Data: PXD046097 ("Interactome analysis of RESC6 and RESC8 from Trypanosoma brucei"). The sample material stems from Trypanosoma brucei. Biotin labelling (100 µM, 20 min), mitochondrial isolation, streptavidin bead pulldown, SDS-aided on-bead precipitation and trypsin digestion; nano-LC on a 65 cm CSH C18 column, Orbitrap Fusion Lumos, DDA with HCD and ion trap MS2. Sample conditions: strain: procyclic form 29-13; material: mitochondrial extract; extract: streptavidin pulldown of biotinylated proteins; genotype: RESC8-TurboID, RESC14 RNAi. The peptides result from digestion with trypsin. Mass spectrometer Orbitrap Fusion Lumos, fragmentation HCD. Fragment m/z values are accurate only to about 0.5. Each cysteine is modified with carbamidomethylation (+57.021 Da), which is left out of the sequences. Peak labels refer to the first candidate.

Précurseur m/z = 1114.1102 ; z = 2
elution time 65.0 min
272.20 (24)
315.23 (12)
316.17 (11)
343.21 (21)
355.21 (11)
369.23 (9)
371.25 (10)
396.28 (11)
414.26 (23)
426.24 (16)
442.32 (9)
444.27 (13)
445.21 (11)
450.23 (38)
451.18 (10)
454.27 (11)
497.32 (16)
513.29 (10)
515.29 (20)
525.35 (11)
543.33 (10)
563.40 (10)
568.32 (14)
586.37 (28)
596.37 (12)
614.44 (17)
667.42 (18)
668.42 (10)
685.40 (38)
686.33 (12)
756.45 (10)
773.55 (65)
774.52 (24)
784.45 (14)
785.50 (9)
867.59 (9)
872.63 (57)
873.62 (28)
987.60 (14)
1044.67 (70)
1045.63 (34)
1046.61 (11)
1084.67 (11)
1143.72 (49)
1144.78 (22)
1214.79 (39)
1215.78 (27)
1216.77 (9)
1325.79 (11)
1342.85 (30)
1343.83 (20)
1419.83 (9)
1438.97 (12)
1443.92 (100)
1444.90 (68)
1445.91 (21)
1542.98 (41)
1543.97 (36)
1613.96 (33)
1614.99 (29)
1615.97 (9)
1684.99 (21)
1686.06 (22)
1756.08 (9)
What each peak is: 1443.92 y14; 1044.67 y10; 1444.90 y14 isotope; 773.55 y7; 872.63 y8; 1143.72 y11; 1542.98 y15; 1214.79 y12; 685.40 b8; 450.23 y4; 1543.97 y15 isotope; 1045.63 y10 isotope; 1613.96 y16; 1342.85 y13; 1614.99 y16 isotope; 873.62 y8 isotope; 586.37 a7; 1215.78 y12 isotope; 774.52 y7 isotope; 272.20 b3; 1686.06 y17 isotope; 1144.78 y11 isotope; 1684.99 y17; 343.21 a4; 515.29 a6; 1343.83 y13 isotope; 667.42 b8-H2O; 614.44 b7; 987.60 y9; 784.45 b9; 444.27 a5; 686.33 b8 isotope; 596.37 b7-H2O; 525.35 b6-H2O; 1084.67 b12; 454.27 b5-H2O; 1325.79 y13-NH3; 371.25 b4; 563.40 y5; 543.33 b6; 668.42 b8-H2O isotope; 756.45 a9 or y7-NH3; 451.18 y4 isotope; 1756.08 y18; 867.59 b10-H2O
Interpretation: VGDVTAAAVTQAVGDVPLISTSR
Match confidence: almost certain, 99%
Lower-ranked matches: n/a
PTMs: none
Molecular formula: C95H163N27O34
Mass error: +9.1 ppm
Matched intensity: 84%
Backbone bonds with an ion: 16 of 22
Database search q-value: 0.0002
Source protein: DUF7759 domain-containing protein (Tb04.3M17.610, Q584J4)
Organism: Trypanosoma brucei
Measured neutral mass: 2226.206 Da
Order not shown by the fragments: V1-D3, P17-L18, S20-R23